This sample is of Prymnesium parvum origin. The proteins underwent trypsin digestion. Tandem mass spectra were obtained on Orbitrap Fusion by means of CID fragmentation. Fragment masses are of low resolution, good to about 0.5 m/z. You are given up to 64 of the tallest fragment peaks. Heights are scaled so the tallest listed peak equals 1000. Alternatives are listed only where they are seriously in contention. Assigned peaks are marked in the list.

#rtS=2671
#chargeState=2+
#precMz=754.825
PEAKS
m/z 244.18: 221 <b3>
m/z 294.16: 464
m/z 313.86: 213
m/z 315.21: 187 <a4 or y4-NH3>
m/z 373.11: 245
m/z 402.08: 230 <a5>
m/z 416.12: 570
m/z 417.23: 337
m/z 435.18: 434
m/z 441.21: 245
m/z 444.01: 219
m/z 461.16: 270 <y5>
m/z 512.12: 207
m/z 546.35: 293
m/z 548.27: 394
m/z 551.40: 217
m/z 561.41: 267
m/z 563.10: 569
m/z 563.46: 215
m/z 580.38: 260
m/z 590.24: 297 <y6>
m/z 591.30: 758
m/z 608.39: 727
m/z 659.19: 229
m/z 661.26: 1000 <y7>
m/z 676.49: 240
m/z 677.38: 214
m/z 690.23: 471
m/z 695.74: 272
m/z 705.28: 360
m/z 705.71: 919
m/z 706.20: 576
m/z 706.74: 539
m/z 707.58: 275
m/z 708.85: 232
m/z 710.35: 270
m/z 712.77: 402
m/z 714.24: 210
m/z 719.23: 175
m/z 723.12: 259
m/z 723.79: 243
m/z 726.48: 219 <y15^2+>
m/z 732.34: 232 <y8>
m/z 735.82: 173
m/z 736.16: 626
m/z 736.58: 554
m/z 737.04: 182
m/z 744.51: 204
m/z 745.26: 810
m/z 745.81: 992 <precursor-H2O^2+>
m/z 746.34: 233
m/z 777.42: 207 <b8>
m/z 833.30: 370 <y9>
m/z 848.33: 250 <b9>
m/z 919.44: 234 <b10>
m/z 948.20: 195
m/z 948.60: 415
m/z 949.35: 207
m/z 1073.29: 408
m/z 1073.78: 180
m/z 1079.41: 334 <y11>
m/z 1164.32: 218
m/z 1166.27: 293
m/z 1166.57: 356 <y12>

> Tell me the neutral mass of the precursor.
1507.635 Da, from (m/z − 1.00728) × 2.

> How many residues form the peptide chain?
The peptide is 16 residues long.

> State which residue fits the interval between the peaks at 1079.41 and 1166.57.
Observed 87.16, residue mass 87.03, matched to serine (S).

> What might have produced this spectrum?
- GADVSMDTAAEEGGAK 0.99

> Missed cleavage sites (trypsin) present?
Missed sites: 0.